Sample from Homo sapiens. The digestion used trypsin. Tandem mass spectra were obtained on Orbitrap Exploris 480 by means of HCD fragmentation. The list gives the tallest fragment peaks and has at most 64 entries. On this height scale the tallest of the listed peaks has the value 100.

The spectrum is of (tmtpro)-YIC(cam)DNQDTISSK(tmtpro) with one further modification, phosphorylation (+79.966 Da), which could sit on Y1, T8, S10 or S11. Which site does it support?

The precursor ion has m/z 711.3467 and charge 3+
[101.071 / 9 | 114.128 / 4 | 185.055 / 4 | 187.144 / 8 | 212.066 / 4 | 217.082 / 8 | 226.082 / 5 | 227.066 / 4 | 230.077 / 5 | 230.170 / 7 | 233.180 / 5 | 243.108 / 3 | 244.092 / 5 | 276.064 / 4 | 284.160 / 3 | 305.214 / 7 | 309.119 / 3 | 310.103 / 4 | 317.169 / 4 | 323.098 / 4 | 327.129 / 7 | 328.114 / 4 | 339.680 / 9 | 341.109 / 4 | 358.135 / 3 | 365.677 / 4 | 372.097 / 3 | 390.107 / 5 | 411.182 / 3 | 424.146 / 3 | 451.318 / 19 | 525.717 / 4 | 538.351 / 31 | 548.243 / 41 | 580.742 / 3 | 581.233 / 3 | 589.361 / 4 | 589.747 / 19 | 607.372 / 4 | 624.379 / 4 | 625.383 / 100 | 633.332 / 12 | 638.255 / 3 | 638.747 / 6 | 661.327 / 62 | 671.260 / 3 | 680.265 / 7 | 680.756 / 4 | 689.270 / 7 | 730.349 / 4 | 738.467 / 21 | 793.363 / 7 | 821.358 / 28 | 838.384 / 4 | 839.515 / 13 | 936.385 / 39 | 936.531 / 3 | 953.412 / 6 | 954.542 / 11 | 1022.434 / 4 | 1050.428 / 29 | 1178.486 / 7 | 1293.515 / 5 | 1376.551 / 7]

(tmtpro)-Y(ph)IC(cam)DNQDTISSK(tmtpro), modified at Y1. Agreement with b1 at 548.243, b2 at 661.327 and b4 at 936.385 is found for Y1 but not for T8. b1 at 548.243, y3 at 625.383 and b2 at 661.327 will fit Y1 but will not fit S10. A fit to b1 at 548.243, y3 at 625.383 and b2 at 661.327 is obtained with Y1 and not with S11.

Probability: 0.99
Assigned peaks: 451.318 (y1 +K(tmtpro)) | 538.351 (y2 +S) | 625.383 (y3 +S) | 738.467 (y4 +I) | 839.515 (y5 +T) | 954.542 (y6 +D) | 548.243 (b1 +(tmtpro)-Y(ph)) | 661.327 (b2 +I) | 821.358 (b3 +C(cam)) | 936.385 (b4 +D) | 1050.428 (b5 +N) | 1178.486 (b6 +Q) | 1293.515 (b7 +D) | 607.372 (y3-H2O) | 936.531 (y6-H2O) | 1376.551 (b8-H2O) | 633.332 (a2) | 793.363 (a3) | 1022.434 (a5) | 217.082 (int. DT) | 230.077 (int. DN) | 243.108 (int. NQ) | 244.092 (int. QD) | 276.064 (int. C(cam)D) | 358.135 (int. DNQ) | 390.107 (int. C(cam)DN) | 101.071 (imm Q) | 305.214 (intact tag)